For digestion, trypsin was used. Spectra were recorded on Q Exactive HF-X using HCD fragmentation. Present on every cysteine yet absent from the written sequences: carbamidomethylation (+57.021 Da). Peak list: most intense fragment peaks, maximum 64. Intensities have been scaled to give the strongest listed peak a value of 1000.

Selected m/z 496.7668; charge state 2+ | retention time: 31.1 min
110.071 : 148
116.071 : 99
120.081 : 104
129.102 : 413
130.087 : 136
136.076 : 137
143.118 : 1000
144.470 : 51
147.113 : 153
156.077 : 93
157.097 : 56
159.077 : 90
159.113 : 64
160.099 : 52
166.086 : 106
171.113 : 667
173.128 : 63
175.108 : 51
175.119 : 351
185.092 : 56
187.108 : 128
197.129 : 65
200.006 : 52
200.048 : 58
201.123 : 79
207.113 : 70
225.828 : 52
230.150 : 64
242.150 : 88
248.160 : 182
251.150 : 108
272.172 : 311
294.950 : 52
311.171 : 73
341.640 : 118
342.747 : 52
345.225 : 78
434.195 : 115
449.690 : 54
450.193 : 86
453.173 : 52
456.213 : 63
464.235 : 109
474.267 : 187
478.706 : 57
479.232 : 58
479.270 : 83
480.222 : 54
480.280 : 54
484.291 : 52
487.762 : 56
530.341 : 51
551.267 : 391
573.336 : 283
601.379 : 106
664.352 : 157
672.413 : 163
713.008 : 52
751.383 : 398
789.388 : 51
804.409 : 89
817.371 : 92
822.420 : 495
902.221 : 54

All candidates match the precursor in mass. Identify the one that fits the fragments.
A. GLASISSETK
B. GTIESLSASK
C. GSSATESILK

Option: A; peptide: GLASISSETK. b and y ion matches: 9 for A, 2 for B and 1 for C.

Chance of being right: 0.99
Ion assignments:
- 143.118: a2
- 171.113: b2
- 822.420: y8
- 129.102: y1-H2O
- 751.383: y7
- 551.267: y5
- 248.160: y2
- 664.352: y6
- 147.113: y1
- 130.087: y1-NH3
- 464.235: y4
- 159.077: internal-AS
- 804.409: y8-H2O
- 242.150: b3
- 201.123: internal-SI
- 311.171: b4-H2O
- 230.150: y2-H2O
- 173.128: internal-SI-CO
- 487.762: precursor-H2O^2+